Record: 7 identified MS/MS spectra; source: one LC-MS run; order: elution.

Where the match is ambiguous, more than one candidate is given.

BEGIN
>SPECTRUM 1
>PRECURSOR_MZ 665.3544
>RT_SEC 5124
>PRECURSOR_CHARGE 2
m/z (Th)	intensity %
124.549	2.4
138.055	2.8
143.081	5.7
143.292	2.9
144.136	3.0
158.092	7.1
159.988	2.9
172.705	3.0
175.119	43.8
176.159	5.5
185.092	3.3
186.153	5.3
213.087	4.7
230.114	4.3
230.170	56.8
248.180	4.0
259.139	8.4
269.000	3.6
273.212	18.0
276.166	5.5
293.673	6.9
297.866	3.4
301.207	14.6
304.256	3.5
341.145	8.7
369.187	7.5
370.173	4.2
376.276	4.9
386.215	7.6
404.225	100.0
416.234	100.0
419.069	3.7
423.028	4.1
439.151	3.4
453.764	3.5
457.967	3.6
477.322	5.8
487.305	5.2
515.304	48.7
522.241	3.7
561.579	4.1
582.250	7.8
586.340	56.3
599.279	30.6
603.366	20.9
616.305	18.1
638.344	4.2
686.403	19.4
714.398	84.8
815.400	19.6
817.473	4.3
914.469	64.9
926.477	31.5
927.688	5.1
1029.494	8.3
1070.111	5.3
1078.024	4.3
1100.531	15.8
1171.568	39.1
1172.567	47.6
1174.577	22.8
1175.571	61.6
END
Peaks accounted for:
158.092 y1-NH3
175.119 y1
185.092 internal PD-CO
213.087 internal PD
230.114 internal QT
230.170 intact tag
259.139 y2-NH3
273.212 a1
276.166 y2
301.207 b1
341.145 internal QPD
386.215 y3-H2O
404.225 y3
416.234 b2
487.305 a3
515.304 b3
586.340 b4
599.279 y5-NH3
616.305 y5
686.403 a5
714.398 b5
815.400 y7
914.469 y8
926.477 b7
1029.494 y9
Putative IDs:
#1 [TMT6plex]-ADVAQPDQTR, 99%

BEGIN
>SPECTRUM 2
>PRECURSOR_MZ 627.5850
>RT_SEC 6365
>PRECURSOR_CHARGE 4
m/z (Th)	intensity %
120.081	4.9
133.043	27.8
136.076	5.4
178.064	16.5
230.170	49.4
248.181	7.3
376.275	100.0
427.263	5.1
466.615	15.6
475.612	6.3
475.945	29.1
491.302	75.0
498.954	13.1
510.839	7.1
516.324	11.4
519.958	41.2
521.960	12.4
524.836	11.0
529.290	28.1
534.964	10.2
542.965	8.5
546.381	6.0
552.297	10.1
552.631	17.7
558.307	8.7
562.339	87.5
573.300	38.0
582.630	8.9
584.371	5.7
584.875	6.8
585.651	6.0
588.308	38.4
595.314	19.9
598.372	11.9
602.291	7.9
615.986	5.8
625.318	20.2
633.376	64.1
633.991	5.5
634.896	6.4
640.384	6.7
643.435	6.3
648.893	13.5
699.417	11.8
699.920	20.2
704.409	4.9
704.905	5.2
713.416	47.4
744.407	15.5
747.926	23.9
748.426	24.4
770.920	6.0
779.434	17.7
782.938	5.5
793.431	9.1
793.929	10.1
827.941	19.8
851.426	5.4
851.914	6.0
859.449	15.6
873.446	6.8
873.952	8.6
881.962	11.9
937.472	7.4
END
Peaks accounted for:
120.081 F immonium
133.043 C(cam) immonium
136.076 Y immonium
230.170 intact tag
376.275 y1
475.945 b8 3+
491.302 y2
516.324 b5-NH3 2+
524.836 b5 2+
529.290 b9 3+
562.339 y3
582.630 b10 3+
598.372 b6 2+
625.318 b11 3+
633.376 y4
640.384 b7-NH3 2+
648.893 b7 2+
704.409 b8-H2O 2+
704.905 b8-NH3 2+
713.416 b8 2+
744.407 y5-NH3
793.431 b9 2+
793.929 b9 2+ isotope
873.446 b10 2+
873.952 b10 2+ isotope
937.472 b11 2+
Putative IDs:
#1 [TMT6plex]-RYK[TMT6plex]AAFTEC[Carbamidomethyl]C[Carbamidomethyl]QAADK[TMT6plex] selected as M+1, 99%

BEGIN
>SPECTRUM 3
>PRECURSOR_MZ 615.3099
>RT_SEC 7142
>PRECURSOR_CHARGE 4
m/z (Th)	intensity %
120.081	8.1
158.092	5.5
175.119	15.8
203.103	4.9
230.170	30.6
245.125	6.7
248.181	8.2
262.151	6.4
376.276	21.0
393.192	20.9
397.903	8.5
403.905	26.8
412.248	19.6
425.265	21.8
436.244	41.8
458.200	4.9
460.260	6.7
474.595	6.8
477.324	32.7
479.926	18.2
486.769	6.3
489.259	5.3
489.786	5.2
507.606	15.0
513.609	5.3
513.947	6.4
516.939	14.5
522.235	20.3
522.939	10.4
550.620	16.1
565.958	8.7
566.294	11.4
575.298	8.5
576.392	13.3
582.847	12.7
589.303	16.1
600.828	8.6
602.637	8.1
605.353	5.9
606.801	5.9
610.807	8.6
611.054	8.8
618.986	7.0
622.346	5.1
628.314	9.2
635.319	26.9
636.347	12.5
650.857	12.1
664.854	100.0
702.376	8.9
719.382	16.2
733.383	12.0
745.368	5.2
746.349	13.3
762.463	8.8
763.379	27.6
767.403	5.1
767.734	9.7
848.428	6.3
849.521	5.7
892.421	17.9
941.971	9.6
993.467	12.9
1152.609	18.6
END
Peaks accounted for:
158.092 y1-NH3
175.119 y1
230.170 intact tag
245.125 y2-NH3
262.151 y2
393.192 y3
460.260 b2
486.769 b6 2+
489.259 b11 3+
522.235 y4
522.939 b12 3+
565.958 b13 3+
566.294 b13 3+ isotope
589.303 b3
600.828 b8 2+
610.807 precursor-H2O 4+
611.054 precursor-NH3 4+
635.319 y5
636.347 b9 2+
664.854 b10 2+
733.383 b11 2+
745.368 y6-H2O
746.349 y6-NH3
763.379 y6
848.428 b13 2+
892.421 y7
993.467 y8
Putative IDs:
#1 [TMT6plex]-TEELNREVAGHTEQLQ[Deamidated]MSR, 99%

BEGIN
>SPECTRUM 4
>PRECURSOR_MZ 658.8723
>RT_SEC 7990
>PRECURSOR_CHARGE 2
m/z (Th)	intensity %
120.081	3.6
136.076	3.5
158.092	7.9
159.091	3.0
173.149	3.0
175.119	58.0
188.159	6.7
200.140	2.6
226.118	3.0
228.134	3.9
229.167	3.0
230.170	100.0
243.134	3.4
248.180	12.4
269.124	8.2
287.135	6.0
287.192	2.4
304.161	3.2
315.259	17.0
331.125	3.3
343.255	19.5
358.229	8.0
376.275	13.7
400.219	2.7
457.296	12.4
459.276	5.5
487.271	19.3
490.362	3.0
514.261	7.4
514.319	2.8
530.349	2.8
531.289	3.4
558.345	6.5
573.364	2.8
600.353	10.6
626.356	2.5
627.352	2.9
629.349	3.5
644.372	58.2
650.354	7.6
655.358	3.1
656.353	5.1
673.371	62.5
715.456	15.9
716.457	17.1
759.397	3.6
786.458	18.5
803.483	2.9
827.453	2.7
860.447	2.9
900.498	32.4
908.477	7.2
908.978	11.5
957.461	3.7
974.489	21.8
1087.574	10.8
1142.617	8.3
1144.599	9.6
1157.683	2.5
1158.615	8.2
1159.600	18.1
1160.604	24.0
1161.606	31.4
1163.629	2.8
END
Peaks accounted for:
158.092 y1-NH3
175.119 y1
200.140 internal LN-CO
228.134 internal LN
230.170 intact tag
243.134 internal LE
287.135 y2-NH3
304.161 y2
315.259 a1
331.125 internal NTD
343.255 b1
400.219 y3-NH3
457.296 b2
514.261 y4-NH3
530.349 a3
531.289 y4
558.345 b3
626.356 y5-H2O
627.352 y5-NH3
644.372 y5
650.354 precursor-NH3 2+
655.358 b4-H2O
673.371 b4
759.397 y6
786.458 b5
860.447 y7
900.498 b6
957.461 y8-NH3
974.489 y8
1142.617 b8
Putative IDs:
#1 [TMT6plex]-INTDLNLER, 99%

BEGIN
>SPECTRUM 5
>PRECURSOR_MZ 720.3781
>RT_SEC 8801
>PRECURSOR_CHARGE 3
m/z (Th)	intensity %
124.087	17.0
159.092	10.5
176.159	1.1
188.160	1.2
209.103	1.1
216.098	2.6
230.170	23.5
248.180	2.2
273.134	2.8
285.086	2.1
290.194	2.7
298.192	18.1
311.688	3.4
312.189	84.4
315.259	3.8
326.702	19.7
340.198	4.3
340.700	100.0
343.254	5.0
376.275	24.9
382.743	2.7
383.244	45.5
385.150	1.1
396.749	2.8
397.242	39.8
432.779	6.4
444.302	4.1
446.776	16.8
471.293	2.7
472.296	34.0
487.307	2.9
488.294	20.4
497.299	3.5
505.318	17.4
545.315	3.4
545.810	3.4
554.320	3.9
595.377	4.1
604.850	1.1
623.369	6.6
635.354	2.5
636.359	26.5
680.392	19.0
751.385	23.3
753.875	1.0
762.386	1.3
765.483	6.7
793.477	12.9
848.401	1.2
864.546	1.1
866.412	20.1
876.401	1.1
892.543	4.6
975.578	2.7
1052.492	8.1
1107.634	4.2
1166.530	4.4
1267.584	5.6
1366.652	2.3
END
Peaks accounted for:
159.092 W immonium
230.170 intact tag
315.259 a1
343.254 b1
376.275 y1
444.302 a2
446.776 b6 2+
472.296 b2
487.307 y2-H2O
488.294 y2-NH3
497.299 b7 2+
505.318 y2
545.315 b8-H2O 2+
545.810 b8-NH3 2+
554.320 b8 2+
636.359 y3
751.385 y4
753.875 b11-NH3 2+
762.386 b11 2+
848.401 y5-H2O
864.546 a6
866.412 y5
892.543 b6
975.578 b7-H2O
1052.492 y6
1107.634 b8
1166.530 y7
1267.584 y8
Putative IDs:
#1 [TMT6plex]-IEHGIITNWDDMEK[TMT6plex], 99%

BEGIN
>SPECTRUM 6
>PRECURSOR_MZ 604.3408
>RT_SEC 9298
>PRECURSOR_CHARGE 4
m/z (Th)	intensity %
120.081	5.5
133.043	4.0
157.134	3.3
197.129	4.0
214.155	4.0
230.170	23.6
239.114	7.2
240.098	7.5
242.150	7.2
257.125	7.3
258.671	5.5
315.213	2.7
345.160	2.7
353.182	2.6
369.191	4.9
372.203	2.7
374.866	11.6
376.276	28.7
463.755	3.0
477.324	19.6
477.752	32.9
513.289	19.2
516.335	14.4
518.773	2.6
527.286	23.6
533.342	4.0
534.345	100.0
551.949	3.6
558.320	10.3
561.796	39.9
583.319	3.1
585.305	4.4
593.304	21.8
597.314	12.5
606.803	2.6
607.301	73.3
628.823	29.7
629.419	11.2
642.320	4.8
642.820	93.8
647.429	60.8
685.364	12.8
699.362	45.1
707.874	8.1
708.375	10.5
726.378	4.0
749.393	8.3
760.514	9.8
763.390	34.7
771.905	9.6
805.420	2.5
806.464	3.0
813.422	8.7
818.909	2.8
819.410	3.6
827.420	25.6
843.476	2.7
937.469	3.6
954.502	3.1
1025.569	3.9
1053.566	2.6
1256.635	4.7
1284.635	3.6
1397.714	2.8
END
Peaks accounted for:
133.043 C(cam) immonium
214.155 internal LQ-CO
230.170 intact tag
242.150 internal LQ
257.125 internal QQ
258.671 y3-H2O 2+
315.213 y4-H2O 2+
345.160 internal C[Carbamidomethyl]AL
372.203 b5 2+
376.276 y1
477.324 y2
477.752 b7 2+
516.335 y3-H2O
518.773 b8-NH3 2+
527.286 b8 2+
534.345 y3
558.320 b3
607.301 b9 2+
629.419 y4-H2O
642.820 b10 2+
647.429 y4
699.362 b11 2+
726.378 b5-NH3
760.514 y5
763.390 b12 2+
818.909 b13-NH3 2+
819.410 b13-NH3 2+ isotope
827.420 b13 2+
937.469 b7-NH3
954.502 b7
1025.569 a8
1053.566 b8
1256.635 a10
1284.635 b10
1397.714 b11
Putative IDs:
#1 [TMT6plex]-GRDQGPNVC[Carbamidomethyl]ALQQILGTK[TMT6plex] selected as M+1, 99%

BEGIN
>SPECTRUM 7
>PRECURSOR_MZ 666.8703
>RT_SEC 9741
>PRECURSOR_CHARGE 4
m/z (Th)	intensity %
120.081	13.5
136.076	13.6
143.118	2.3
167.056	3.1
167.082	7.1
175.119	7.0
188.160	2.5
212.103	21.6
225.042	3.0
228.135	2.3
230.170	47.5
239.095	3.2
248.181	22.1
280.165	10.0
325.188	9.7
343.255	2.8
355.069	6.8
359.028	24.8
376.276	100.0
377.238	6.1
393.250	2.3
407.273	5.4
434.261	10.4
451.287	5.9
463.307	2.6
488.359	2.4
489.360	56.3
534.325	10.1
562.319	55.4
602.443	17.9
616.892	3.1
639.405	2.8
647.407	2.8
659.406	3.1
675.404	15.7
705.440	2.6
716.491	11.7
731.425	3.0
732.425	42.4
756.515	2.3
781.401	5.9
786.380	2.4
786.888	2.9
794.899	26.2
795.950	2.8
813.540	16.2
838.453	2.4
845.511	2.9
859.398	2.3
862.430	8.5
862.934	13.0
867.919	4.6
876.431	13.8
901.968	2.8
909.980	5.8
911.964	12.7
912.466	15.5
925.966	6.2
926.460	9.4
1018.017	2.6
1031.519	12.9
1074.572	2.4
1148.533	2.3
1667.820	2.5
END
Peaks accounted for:
120.081 F immonium
136.076 Y immonium
212.103 internal PN
228.135 internal LN
230.170 intact tag
325.188 internal PNL
376.276 y1
377.238 b1
407.273 y5 2+
434.261 b2
489.360 y2
534.325 a3
562.319 b3
602.443 y3
647.407 a4
675.404 b4
716.491 y4
732.425 b5
786.380 b12-NH3 2+
786.888 b12-NH3 2+ isotope
794.899 b12 2+
813.540 y5
845.511 b6
867.919 b13-NH3 2+
876.431 b13 2+
909.980 y13 2+
925.966 b14 2+
926.460 b14 2+ isotope
1031.519 b16 2+
1074.572 b8
Putative IDs:
#1 [TMT6plex]-FGQLGLNDENDRYVPNLLK[TMT6plex] selected as M+1, 99%

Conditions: The sample originates from Homo sapiens. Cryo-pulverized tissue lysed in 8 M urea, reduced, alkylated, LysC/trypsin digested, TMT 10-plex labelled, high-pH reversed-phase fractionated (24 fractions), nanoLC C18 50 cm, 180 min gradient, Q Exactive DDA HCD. Experimental condition: material: lung tissue; clinical group: never-smoker lung adenocarcinoma without EGFR or ALK alteration; extract: tryptic peptides, high-pH reversed-phase fraction, global proteome; fraction: 12. Proteolysis: trypsin. Recorded with HCD fragmentation (instrument: Q Exactive).